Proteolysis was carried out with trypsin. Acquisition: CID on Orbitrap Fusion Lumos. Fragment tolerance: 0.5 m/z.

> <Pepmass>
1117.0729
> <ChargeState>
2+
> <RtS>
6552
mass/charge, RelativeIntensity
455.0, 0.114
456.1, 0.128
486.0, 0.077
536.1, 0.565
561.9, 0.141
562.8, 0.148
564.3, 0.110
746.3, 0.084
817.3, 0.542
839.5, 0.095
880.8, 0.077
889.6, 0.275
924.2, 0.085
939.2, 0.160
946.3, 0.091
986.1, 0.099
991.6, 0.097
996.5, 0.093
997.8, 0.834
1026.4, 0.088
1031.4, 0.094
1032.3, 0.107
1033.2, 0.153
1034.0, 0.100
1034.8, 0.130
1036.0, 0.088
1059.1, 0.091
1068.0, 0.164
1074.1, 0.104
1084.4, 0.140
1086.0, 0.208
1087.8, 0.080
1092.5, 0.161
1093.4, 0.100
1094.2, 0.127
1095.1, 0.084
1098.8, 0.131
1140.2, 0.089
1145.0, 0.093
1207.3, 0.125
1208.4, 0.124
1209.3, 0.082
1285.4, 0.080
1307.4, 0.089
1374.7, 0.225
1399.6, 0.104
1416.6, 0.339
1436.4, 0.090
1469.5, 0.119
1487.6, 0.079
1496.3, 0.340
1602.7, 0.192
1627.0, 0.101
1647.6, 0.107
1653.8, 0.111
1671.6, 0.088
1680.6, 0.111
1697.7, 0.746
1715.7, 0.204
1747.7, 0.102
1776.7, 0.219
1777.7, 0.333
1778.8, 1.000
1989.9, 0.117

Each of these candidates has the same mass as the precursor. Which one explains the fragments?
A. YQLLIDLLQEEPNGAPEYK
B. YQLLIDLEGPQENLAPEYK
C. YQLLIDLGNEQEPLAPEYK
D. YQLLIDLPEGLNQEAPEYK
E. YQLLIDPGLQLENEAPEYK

C. How many b and y ions match? 9 for A, 10 for B, 13 for C, 10 for D and 9 for E.

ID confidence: very high
Peak labels: 536.1 -> y4+, 746.3 -> b6+, 817.3 -> y7+, 946.3 -> y8+, 1399.6 -> b12-NH3+, 1416.6 -> b12+, 1487.6 -> y13+, 1602.7 -> y14+, 1697.7 -> b15+, 1715.7 -> y15+, 1777.7 -> b16-NH3+